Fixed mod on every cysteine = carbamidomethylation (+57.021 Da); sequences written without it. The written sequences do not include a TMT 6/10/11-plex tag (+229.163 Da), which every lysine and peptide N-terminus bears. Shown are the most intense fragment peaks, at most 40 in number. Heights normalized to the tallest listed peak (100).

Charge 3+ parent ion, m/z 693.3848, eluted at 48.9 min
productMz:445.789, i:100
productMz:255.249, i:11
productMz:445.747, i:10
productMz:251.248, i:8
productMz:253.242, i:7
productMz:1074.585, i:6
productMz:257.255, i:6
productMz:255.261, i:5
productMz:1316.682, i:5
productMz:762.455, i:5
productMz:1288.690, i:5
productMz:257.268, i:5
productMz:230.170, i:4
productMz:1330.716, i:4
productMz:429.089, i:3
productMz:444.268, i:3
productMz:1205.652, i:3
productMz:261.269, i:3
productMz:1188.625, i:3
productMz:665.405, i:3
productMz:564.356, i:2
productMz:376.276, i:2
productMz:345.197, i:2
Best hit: DKEQDGGQPTSTK, probable
Modifications: only the fixed ones; Elemental formula: C79[13C]12H151N20[15N]3O31; Calculated mass: 2077.1260 Da; Precursor error: +3.2 ppm; Share of listed intensity explained: 18%; Cleavages seen: 7 of 12; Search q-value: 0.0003; Order not shown by the fragments: K2-D5, S11-T12
Annotation: {"y1": 376.28, "y3": 564.36, "y4": 665.41, "y5": 762.46, "b1": 345.20, "b5": 1074.59, "b7": 1188.63, "b8": 1316.68, "a8": 1288.69, "intact tag": 230.17}

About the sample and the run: Sample origin: Cyprinodon variegatus. Sample conditions: run type: fraction series; material: liver; sex: male; TMT mix: 5 ethinyl estradiol 100 ng/L pools and 5 solvent control (DMSO) pools; time: 7 days exposure. Proteins were subjected to digestion with trypsin. The peptides were measured on LTQ Orbitrap Elite.